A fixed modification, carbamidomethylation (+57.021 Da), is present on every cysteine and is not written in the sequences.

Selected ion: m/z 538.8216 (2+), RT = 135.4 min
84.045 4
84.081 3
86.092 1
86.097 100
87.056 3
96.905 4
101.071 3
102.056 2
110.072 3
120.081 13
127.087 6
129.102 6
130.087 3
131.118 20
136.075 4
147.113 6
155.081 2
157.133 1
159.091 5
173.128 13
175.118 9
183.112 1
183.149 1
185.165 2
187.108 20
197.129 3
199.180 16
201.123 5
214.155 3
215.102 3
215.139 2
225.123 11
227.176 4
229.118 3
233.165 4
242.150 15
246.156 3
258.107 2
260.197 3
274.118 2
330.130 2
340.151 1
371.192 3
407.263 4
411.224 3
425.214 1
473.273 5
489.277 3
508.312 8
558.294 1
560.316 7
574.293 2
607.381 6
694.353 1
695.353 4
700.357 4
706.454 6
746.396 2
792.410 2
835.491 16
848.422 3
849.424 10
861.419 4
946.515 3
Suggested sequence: LQEVVTFLK, near certain, 99%
Precursor error: +0.8 ppm; Neutral mass: 1075.629 Da; Specificity: one end was not made by the enzyme; Stretches of unproven order: L1-Q2
Annotated peaks: y1 = 147.11, y2 = 260.20, y3 = 407.26, y4 = 508.31, y5 = 607.38, y6 = 706.45, y7 = 835.49, b2 = 242.15, b3 = 371.19, y1-H2O = 129.10, y1-NH3 = 130.09, y8-NH3 = 946.52, y8-H2O++ = 473.27, b2-NH3 = 225.12, a2 = 214.16, int. VT-CO = 173.13, int. VT-H2O = 183.11, int. VT = 201.12, int. EV = 229.12, int. QE = 258.11, imm. E-H2O = 84.05, imm. K-NH3 = 84.08, imm. L/I = 86.10, imm. Q = 101.07, imm. E = 102.06, imm. F = 120.08

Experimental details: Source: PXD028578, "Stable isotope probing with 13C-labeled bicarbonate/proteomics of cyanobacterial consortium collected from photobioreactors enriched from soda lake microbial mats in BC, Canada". Origin (species): Phormidium sp. OSCR. The sample: material: cell pellet; treatment: 13C-bicarbonate (2% 13C); setting: stirred photobioreactor, 16:8 h light:dark. The protease here was trypsin. Instrument: Q Exactive (fragmentation by HCD).